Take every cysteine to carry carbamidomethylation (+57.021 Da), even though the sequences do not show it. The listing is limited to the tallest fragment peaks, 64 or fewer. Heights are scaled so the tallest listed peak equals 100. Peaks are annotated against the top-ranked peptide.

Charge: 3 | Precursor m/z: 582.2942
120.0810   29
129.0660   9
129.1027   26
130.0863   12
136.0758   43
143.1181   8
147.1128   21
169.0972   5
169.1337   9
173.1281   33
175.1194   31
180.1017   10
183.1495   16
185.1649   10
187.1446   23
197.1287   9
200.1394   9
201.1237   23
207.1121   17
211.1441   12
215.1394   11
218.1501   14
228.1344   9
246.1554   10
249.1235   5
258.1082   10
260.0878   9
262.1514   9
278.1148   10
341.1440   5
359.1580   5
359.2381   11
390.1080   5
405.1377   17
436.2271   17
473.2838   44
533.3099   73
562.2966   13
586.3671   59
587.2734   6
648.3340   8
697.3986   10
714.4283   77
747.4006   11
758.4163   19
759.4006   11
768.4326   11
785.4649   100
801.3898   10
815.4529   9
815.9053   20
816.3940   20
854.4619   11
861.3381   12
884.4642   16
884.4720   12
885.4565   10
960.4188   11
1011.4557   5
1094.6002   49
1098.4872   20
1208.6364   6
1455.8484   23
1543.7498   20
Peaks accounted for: 175.1194: y1; 246.1554: y2; 359.2381: y3; 473.2838: y4; 586.3671: y5; 714.4283: y6; 785.4649: y7; 129.0660: b2; 258.1082: b3; 359.1580: b4; 587.2734: b6; 861.3381: b8; 960.4188: b9; 697.3986: y6-17; 768.4326: y7-17; 341.1440: b4-18; 390.1080: internal DCN
Proposed sequence: AGETLDCNVAQLNLAR [99%]
Theoretical neutral mass: 1743.8574 Da | Mass error: +1.9 ppm | Bonds covered: 12 of 15 | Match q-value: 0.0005 | From protein: Secreted protein (SMACR_08234, A0A8S8ZGS9) | Measured neutral mass: 1743.861 Da | Order not shown by the fragments: A1-G2, L5-D6, C7-N8

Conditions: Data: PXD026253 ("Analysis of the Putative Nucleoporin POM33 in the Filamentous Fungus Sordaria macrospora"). The sample comes from Sordaria macrospora. Recorded for this sample: material: mycelium; medium: biomalt maize medium (BMM), liquid; time: 3 days growth; extract: anti-TagRFP-T pulldown, in-gel tryptic digest. The enzyme used for digestion was trypsin. The experiment used Q Exactive HF as its mass spectrometer. Where isotope peaks gave a fragment's charge, it was converted to its singly charged m/z.